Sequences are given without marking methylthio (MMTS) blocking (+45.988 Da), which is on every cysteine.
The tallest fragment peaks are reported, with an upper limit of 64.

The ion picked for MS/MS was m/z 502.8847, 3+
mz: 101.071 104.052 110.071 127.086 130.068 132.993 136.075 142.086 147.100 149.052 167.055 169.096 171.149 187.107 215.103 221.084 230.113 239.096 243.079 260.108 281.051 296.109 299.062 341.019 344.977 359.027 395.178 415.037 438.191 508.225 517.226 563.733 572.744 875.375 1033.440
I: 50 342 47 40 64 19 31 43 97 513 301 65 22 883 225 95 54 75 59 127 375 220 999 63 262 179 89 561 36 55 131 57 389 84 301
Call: DVMQGTDEHVVCK (90%)
Theoretical neutral mass: 1505.6313 Da; Error: +0.7 ppm; Matched intensity: 43%; Protein match: Immunoglobulin heavy constant mu (IGHM, P01871); Residues: 77-89; Order not fixed by the main ion series: D1-V2, M3-Q4, G5-T6, D7-V10, C12-K13
Annotated peaks: {"101.07": "imm Q", "104.05": "imm M", "110.07": "imm H", "187.11": "a2", "215.10": "b2", "260.11": "MQ internal", "296.11": "y2", "395.18": "y3", "438.19": "y7²⁺", "508.23": "y9-H2O²⁺", "517.23": "y9²⁺", "572.74": "y10-NH3²⁺", "875.38": "y7", "1033.44": "y9"}

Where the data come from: The sample comes from Homo sapiens. The study tests whether human amniotic fluid glycoproteins bind the macrophage galactose-type C-type lectin (MGL, CLEC10A), a possible immunoregulatory route during pregnancy. Amniotic fluid proteins were isolated by MGL pull-down and by the GalNAc-binding lectins WFL and VVL, and identified by LC-MS/MS. MGL-isolated proteins were also separated by gel into fractions. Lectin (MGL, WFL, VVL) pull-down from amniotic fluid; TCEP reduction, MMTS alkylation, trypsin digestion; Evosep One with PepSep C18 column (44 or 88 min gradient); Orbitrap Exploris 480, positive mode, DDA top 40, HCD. Conditions of this sample: material: amniotic fluid. Enzyme: trypsin. MS used: Orbitrap Exploris 480.